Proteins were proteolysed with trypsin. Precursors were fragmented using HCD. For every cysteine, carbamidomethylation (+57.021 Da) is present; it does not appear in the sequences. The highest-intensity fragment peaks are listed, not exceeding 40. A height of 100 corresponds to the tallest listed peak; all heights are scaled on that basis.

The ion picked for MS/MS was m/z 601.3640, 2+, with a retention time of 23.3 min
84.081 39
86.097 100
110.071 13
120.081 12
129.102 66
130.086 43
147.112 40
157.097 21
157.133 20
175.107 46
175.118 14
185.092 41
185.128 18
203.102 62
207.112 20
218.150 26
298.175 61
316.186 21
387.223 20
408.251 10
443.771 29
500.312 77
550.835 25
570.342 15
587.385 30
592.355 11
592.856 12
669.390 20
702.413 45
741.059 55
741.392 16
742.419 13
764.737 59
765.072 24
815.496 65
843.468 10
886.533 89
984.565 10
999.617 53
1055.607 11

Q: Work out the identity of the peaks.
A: y1 +K at 147.11, y2 +A at 218.15, y5 +KQL at 587.39, y6 +D at 702.41, y7 +L at 815.50, y7 2+ at 408.25, y8 +A at 886.53, y8 2+ at 443.77, y9 +L at 999.62, y10 2+ +T at 550.84, b2 +TT at 203.10, b3 +L at 316.19, b4 +A at 387.22, b9 at 984.57, b10 +A at 1055.61, y1-H2O at 129.10, y1-NH3 at 130.09, b2-H2O at 185.09, b3-H2O at 298.18, a2 at 175.11, parent-H2O 2+ at 592.36, LA-CO internal at 157.13, LA internal at 185.13, imm. K-NH3 at 84.08, imm. L/I at 86.10, parent-H2O 2+ iso1 at 592.86

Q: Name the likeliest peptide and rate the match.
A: TTLALDKQLAK - 0.99

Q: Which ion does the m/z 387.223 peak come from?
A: m/z 387.223 is labelled b4, which refers to the first 4 residues (TTLA), charge 1+.

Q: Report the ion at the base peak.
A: The peak at m/z 86.097 comes from imm. L/I, that is, the immonium ion of leucine or isoleucine.

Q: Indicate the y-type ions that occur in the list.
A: y1, y2, y5, y6, y7, y8, y9 and y10.

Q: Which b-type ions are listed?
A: b2, b3, b4, b9 and b10.